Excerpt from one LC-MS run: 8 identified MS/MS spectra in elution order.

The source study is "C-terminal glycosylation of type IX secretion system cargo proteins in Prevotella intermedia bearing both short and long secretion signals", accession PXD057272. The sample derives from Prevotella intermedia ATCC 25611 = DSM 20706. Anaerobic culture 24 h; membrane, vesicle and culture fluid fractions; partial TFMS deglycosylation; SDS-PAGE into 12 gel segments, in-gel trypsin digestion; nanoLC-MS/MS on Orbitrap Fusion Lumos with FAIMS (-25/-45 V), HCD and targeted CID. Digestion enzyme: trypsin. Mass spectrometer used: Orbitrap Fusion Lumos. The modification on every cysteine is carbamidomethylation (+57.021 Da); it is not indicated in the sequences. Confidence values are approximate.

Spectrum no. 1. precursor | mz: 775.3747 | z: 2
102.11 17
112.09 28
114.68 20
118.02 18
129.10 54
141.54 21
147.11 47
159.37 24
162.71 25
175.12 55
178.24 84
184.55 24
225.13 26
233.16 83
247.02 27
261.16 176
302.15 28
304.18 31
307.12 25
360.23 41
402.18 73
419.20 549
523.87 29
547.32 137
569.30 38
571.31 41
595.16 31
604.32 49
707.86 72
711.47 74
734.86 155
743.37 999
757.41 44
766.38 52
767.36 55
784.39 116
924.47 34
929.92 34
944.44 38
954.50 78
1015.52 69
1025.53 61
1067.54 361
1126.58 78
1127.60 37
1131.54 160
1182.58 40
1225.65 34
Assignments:
175.12: y1
1131.54: y10
304.18: b2
419.20: b3
944.44: b8
1067.54: y10-64
1182.58: y11-64
402.18: b3-17
743.37: parent-64(2+)
112.09: imm R-17
Proposed peptide: RFDPEVEAVM[Oxidation]NAR (strong, 90%)
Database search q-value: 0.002
Measured neutral mass: 1548.735 Da

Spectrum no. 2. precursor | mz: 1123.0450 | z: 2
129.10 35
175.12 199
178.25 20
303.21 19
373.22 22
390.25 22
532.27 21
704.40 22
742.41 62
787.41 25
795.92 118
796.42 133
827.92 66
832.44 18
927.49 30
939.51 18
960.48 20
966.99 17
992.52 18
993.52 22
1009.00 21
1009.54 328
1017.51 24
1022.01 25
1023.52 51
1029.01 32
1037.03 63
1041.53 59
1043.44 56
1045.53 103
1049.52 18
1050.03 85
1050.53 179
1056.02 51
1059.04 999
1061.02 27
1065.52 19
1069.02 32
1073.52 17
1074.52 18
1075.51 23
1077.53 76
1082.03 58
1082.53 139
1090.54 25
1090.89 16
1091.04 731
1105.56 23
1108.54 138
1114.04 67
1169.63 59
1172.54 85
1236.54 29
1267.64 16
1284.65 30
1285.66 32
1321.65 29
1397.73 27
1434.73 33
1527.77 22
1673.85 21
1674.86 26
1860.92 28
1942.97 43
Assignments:
175.12: y1
303.21: y2
390.25: y3
704.40: y6
1009.54: y9
827.92: y14(2+)
1049.52: y18(2+)
1236.54: b10
373.22: y3-17
992.52: y9-17
1321.65: y12-64
1434.73: y13-64
795.92: y14-64(2+)
1172.54: b10-64
1091.04: parent-64(2+)
1114.04: parent-18(2+)
796.42: y14-64(2+) iso1
Proposed peptide: M[Oxidation]TNIDRLM[Oxidation]NDGTFSNLSKR (strong, 90%)
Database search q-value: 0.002
Measured neutral mass: 2244.075 Da
Probably co-isolated: KNAAGEFELDKNGQPIVEER (2+, m/z 1122.56): y4 532.27, y6 742.41, y8 927.49, b9 960.48, y9 1041.53, b10 1075.51, y10 1169.63, y11 1284.65, y12 1397.73, y14 1673.85

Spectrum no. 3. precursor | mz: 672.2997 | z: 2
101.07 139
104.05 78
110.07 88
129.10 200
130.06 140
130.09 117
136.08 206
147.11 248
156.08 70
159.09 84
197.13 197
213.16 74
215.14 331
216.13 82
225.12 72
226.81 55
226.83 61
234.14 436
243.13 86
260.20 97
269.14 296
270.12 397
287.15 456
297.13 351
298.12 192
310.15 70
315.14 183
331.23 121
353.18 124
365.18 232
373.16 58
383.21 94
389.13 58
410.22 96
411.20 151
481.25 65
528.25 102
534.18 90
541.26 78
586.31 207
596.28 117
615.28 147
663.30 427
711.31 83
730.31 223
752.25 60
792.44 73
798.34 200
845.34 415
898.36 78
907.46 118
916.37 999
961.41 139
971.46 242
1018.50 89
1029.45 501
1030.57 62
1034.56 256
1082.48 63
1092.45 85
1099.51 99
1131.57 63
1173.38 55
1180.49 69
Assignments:
147.11: y1
234.14: y2
365.18: y3
528.25: y4
615.28: y5
730.31: y6
845.34: y7
916.37: y8
1029.45: y9
315.14: b2
129.10: y1-18
130.09: y1-17
216.13: y2-18
898.36: y8-18
297.13: b2-18
298.12: b2-17
410.22: b3-18
411.20: b3-17
481.25: b4-18
596.28: b5-18
711.31: b6-18
798.34: b7-18
961.41: b8-18
1092.45: b9-18
101.07: a1
287.15: a2
663.30: parent-18(2+)
389.13: internal ADDS
104.05: imm M
136.08: imm Y
159.09: imm W
Proposed peptide: QWIADDSYMSK (very strong, 99%)
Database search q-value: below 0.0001
Measured neutral mass: 1342.585 Da

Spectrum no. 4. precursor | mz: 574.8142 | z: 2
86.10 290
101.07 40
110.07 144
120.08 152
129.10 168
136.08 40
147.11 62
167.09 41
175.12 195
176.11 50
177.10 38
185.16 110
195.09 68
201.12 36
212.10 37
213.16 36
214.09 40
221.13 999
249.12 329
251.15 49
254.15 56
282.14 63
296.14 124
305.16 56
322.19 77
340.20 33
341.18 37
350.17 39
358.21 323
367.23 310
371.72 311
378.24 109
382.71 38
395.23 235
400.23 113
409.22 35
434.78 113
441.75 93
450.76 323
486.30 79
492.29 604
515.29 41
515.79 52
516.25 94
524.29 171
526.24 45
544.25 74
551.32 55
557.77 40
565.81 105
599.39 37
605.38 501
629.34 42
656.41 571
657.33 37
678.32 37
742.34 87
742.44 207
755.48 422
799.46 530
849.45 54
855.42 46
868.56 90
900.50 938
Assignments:
175.12: y1
322.19: y2
492.29: y4
605.38: y5
742.44: y6
371.72: y6(2+)
799.46: y7
400.23: y7(2+)
900.50: y8
450.76: y8(2+)
524.29: y9(2+)
249.12: b2
350.17: b3
544.25: b5
657.33: b6
305.16: y2-17
441.75: y8-18(2+)
515.29: y9-18(2+)
526.24: b5-18
221.13: a2
516.25: a5
629.34: a6
565.81: parent-18(2+)
167.09: internal GH-28
195.09: internal GH
251.15: internal HL
296.14: internal TGH
409.22: internal TGHL
86.10: imm L/I
110.07: imm H
120.08: imm F
515.79: y9-18(2+) iso1
Proposed peptide: TFTGHLGIFR (very strong, 99%)
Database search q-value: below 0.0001
Measured neutral mass: 1147.614 Da

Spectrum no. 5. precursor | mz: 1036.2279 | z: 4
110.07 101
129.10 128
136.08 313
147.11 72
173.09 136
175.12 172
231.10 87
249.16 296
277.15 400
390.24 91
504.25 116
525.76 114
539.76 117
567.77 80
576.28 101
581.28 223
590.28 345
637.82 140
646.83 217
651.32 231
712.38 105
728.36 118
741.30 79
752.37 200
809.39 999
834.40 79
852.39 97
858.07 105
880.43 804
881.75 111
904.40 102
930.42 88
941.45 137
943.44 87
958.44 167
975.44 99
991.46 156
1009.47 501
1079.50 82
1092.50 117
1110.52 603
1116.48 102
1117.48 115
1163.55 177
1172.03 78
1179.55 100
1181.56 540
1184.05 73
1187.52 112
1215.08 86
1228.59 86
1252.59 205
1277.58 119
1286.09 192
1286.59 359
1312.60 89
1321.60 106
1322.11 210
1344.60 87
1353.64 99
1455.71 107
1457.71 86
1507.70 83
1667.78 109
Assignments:
175.12: y1
504.25: y4
651.32: y5
752.37: y6
809.39: y7
880.43: y8
1009.47: y9
1110.52: y10
1181.56: y11
1252.59: y12
1353.64: y13
277.15: b2
390.24: b3
712.38: b6
941.45: b9
539.76: b10(2+)
1179.55: b11
590.28: b11(2+)
646.83: b12(2+)
1455.71: b13
728.36: b13(2+)
1667.78: b15
834.40: b15(2+)
1172.03: b20(2+)
1228.59: b21(2+)
1286.09: b22(2+)
1321.60: b23(2+)
930.42: b24(3+)
991.46: y9-18
1092.50: y10-18
1163.55: y11-18
581.28: b11-18(2+)
637.82: b12-18(2+)
1277.58: b22-17(2+)
1312.60: b23-18(2+)
249.16: a2
173.09: internal TA
231.10: internal TE
741.30: internal PDCRPD
110.07: imm H
136.08: imm Y
1286.59: b22(2+) iso1
1322.11: b23(2+) iso1
Proposed peptide: IYIANHGGDHTIYPDCRPDFIDAM[Oxidation]TAATEAGTFNNTR (very strong, 99%)
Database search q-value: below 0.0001
Measured neutral mass: 4140.882 Da

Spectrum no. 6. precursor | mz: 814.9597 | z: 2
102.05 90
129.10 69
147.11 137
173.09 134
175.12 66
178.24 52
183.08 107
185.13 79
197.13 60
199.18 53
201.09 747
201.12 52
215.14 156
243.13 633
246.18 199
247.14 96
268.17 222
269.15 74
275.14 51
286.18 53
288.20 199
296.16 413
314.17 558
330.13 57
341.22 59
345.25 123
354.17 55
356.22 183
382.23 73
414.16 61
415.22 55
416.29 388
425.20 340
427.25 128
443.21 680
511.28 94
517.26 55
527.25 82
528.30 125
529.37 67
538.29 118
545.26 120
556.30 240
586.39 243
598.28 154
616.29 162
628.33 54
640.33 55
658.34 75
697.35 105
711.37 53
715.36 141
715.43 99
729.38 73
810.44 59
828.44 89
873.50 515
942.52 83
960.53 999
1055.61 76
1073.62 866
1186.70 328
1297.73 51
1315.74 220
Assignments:
147.11: y1
246.18: y2
345.25: y3
416.29: y4
529.37: y5
586.39: y6
715.43: y7
873.50: y9
960.53: y10
1073.62: y11
1186.70: y12
1315.74: y13
201.09: b2
314.17: b3
443.21: b4
556.30: b5
129.10: y1-18
942.52: y10-18
1055.61: y11-18
528.30: y11-18(2+)
1297.73: y13-18
183.08: b2-18
296.16: b3-18
425.20: b4-18
538.29: b5-18
102.05: a1
173.09: a2
286.18: a3
415.22: a4
185.13: internal AI
201.12: internal LS
215.14: internal IE-28
243.13: internal IE
341.22: internal GIAV
356.22: internal IEI
427.25: internal AIEI
Proposed peptide: EAIEILSGTEGIAVVK (very strong, 99%)
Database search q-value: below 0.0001
Measured neutral mass: 1627.905 Da

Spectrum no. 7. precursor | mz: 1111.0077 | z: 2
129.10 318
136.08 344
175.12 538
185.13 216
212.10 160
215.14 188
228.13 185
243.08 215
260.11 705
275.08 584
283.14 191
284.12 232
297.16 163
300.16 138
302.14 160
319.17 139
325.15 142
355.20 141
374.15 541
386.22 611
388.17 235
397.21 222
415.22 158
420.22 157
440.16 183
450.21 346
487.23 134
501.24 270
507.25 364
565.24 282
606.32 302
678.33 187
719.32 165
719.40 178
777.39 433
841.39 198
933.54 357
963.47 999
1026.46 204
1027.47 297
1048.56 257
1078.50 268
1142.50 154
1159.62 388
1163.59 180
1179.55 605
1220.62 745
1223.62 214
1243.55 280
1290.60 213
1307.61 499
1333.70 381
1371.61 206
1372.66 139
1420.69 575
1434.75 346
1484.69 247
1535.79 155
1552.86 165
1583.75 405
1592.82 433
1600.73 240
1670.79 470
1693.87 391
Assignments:
175.12: y1
450.21: y3
565.24: y4
678.33: y5
841.39: y6
1027.47: y7
1142.50: y8
1243.55: y9
1371.61: y10
1484.69: y11
260.11: b2
374.15: b3
487.23: b4
386.22: y3-64
501.24: y4-64
777.39: y6-64
963.47: y7-64
1078.50: y8-64
1179.55: y9-64
1307.61: y10-64
1420.69: y11-64
1583.75: y12-64
1670.79: y13-64
719.32: b6-18
388.17: internal CNL
136.08: imm Y
Proposed peptide: VCNLSYLQTDWYIDQM[Oxidation]R (very strong, 99%)
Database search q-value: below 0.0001
Measured neutral mass: 2220.001 Da
Probably co-isolated: IAEALTGTTLSDDTLIVSTSGR (2+, m/z 1111.08): b2 185.13, y3 319.17, y4 420.22, y5 507.25, y6 606.32, y7 719.40, y9 933.54, y10 1048.56, y11 1163.59

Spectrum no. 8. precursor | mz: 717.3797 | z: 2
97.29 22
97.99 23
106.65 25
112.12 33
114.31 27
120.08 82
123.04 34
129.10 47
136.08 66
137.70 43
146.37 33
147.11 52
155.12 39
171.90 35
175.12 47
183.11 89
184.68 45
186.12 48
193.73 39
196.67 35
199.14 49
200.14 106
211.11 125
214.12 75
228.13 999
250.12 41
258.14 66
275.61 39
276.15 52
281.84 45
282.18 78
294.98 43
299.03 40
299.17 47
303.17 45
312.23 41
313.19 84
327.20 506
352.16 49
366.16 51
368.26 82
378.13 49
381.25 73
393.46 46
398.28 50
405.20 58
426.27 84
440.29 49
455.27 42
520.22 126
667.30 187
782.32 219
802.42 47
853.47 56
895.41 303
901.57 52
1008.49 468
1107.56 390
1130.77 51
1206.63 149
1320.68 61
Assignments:
147.11: y1
276.15: y2
405.20: y3
520.22: y4
667.30: y5
782.32: y6
895.41: y7
1008.49: y8
1107.56: y9
1206.63: y10
1320.68: y11
228.13: b2
327.20: b3
426.27: b4
129.10: y1-18
258.14: y2-18
211.11: b2-17
200.14: a2
398.28: a4
186.12: internal NV-28
199.14: internal VV
214.12: internal NV
312.23: internal VVI
313.19: internal NVV
378.13: internal DFD
120.08: imm F
Proposed peptide: INVVILDFDEEK (very strong, 99%)
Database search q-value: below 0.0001
Measured neutral mass: 1432.745 Da